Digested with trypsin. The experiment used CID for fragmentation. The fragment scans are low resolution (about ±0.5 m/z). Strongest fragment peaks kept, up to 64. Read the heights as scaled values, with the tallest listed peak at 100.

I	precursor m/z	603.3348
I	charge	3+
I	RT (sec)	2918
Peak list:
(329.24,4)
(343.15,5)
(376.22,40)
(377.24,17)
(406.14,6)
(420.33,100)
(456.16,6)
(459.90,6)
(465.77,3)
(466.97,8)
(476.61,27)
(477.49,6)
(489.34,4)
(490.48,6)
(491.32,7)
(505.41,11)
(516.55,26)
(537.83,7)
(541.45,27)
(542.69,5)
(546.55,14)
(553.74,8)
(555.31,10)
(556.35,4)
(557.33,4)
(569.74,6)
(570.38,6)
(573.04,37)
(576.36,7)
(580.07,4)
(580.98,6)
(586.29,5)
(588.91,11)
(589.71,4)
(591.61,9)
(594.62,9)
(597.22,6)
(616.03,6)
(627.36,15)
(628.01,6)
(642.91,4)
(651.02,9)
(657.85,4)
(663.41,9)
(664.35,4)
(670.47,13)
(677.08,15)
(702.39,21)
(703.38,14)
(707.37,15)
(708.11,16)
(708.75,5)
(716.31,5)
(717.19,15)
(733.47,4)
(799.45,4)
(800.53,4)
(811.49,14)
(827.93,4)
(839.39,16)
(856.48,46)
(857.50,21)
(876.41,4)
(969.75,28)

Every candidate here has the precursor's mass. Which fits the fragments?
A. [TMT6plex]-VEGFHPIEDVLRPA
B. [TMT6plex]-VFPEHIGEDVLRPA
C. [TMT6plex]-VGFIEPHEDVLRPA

Choice B ([TMT6plex]-VFPEHIGEDVLRPA). Series b and y, matched ions: 12 for A, 20 for B and 12 for C.

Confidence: 99%
Ions assigned: 329.24 = b1 | 343.15 = y3 | 420.33 = b5²⁺ | 456.16 = y4 | 505.41 = b7²⁺ | 541.45 = b12³⁺ | 555.31 = y5 | 556.35 = y5 isotope | 627.36 = b9²⁺ | 670.47 = y6 | 677.08 = b10²⁺ | 702.39 = b4 | 733.47 = b11²⁺ | 799.45 = y7 | 811.49 = b12²⁺ or a5 | 839.39 = b5 | 856.48 = y8 | 857.50 = y8 isotope